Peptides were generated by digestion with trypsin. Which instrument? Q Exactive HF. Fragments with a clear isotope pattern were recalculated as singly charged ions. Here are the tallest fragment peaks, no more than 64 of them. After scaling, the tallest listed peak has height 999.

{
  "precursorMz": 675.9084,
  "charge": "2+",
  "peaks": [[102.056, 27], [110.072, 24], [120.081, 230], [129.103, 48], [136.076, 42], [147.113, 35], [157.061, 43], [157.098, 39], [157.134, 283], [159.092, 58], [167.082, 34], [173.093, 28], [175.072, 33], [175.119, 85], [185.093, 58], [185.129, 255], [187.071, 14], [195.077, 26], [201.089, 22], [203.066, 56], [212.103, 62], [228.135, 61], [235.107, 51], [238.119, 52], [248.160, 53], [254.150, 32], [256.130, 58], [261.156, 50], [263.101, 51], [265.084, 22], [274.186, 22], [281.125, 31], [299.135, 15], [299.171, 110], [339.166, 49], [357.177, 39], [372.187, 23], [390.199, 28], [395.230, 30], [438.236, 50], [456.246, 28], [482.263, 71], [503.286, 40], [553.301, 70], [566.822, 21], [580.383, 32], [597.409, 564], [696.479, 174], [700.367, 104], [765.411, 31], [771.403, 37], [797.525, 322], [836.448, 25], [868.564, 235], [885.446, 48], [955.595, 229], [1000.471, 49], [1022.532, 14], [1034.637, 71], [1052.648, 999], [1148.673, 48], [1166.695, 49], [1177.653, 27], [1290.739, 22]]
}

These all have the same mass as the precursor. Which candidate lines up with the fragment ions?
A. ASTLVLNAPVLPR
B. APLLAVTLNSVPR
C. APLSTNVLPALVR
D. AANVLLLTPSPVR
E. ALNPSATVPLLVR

Candidate E.

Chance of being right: 99%
Fragment ions:
ion	m/z
internal-PS-CO	157.098
a2	157.134
internal-PS-H2O	167.082
internal-AT	173.093
y1	175.119
internal-PS	185.093
b2	185.129
internal-NP	212.103
internal-LN	228.135
internal-PSA-H2O	238.119
internal-PSA	256.130
y2	274.186
internal-NPS-H2O	281.125
internal-NPS	299.135
b3	299.171
internal-PSAT	357.177
internal-PSATV	456.246
internal-PSATVP	553.301
y5-NH3	580.383
y5	597.409
y6	696.479
y7	797.525
y8	868.564
y9	955.595
y10-H2O	1034.637
y10	1052.648
y11-H2O	1148.673
y11	1166.695